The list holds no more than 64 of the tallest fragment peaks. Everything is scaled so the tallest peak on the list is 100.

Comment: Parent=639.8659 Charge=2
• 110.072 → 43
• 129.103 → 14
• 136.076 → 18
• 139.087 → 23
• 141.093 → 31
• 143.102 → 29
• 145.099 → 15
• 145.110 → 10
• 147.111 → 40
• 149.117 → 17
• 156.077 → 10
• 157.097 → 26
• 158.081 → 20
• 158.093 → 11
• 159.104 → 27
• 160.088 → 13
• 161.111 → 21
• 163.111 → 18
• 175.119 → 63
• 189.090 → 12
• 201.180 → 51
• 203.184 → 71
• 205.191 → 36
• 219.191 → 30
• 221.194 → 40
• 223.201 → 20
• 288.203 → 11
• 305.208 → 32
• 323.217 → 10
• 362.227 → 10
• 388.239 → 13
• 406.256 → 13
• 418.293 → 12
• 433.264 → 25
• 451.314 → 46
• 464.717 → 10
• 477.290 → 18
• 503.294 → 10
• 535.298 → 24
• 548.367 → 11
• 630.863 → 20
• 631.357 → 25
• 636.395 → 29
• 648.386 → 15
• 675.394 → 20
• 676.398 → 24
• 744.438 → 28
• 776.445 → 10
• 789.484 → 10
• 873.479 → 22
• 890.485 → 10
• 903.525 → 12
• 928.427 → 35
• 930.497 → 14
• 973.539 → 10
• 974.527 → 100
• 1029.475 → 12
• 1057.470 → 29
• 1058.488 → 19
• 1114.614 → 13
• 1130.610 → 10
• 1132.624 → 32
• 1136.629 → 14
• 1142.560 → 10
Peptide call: (itraq8)-TELQNTLR
Estimated confidence: 99%
Competing matches: none close
Modified residues: an iTRAQ 8-plex tag on the N-terminus | Molecular formula: C47[13C]7H95N16[15N]O18 | Theoretical neutral mass: 1277.7246 Da | Cleavages seen: 7 of 7 | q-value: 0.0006
Marked peaks:
m/z 175.119: y1
m/z 288.203: y2
m/z 503.294: y4
m/z 631.357: y5
m/z 744.438: y6
m/z 873.479: y7
m/z 406.256: b1
m/z 535.298: b2
m/z 648.386: b3
m/z 776.445: b4
m/z 890.485: b5
m/z 158.093: y1-NH3
m/z 973.539: b6-H2O
m/z 974.527: b6-NH3
m/z 630.863: precursor-H2O²⁺

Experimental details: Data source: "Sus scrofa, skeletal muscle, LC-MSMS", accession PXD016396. The sample under study is from Sus scrofa domesticus. The sample: run type: fraction series; strain: Duroc x Landrace x Large White crossbred; material: longissimus dorsi skeletal muscle; multiplexed diets: control (1.31% lysine), lysine deficiency (0.83% lysine), lysine rescue, pooled reference; fraction: 14. Protease for the digest: trypsin. Which instrument and fragmentation? Orbitrap Fusion and HCD.